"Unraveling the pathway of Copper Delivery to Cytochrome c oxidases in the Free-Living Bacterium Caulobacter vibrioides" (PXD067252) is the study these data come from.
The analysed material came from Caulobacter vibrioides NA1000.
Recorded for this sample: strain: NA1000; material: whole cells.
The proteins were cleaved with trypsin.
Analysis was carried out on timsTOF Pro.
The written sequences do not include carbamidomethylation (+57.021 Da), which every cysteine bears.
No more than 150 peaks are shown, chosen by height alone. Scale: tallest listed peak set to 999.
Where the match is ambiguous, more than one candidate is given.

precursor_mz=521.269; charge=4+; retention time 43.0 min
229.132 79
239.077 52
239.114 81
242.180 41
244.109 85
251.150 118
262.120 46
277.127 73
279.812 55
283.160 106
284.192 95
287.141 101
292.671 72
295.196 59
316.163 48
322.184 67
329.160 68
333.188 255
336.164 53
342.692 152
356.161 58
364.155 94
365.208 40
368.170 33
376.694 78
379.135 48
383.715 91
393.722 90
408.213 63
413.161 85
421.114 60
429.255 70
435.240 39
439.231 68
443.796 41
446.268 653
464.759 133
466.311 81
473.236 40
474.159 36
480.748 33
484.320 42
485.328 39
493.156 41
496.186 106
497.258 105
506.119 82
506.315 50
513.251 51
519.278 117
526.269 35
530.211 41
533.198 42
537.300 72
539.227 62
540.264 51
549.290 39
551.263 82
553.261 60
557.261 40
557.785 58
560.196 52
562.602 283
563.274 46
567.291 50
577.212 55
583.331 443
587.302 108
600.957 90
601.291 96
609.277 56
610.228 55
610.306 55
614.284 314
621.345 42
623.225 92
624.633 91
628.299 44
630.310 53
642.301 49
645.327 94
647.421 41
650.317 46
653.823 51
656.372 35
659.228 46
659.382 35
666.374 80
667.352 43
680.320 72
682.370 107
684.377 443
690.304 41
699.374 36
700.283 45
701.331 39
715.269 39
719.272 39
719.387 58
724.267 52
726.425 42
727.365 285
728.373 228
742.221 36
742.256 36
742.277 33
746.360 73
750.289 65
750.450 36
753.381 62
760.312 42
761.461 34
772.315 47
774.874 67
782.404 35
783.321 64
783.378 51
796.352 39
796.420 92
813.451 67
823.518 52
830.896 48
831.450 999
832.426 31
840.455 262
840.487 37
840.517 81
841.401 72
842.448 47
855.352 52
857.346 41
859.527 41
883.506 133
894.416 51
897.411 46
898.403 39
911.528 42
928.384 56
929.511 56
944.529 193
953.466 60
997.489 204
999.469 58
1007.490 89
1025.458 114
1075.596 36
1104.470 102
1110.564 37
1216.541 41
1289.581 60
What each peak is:
333.19,y3 +SAR
446.27,y4 +I
583.33,y5 +H
684.38,y6 +T
342.69,y6++
831.45,y7 +F
944.53,y8 +I
746.36,y12++
774.87,y13++ +G
562.60,y14+++ +H
284.19,b3 +LVA
1007.49,b9
229.13,y2-NH3
316.16,y3-NH3
283.16,y5-H2O++
666.37,y6-H2O
667.35,y6-NH3
813.45,y7-H2O
439.23,THIS internal
474.16,GWDD internal
Match: LVALHGWDDMIFTHISAR
Probability correct: 0.99
Competing matches: -
Mods: none | Formula: C95H144N26O25S | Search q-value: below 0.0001 | Source protein: Putative aldolase class 2 protein CC_1201 (CC_1201, Q9A8Z4) | Observed mass: 2081.047 Da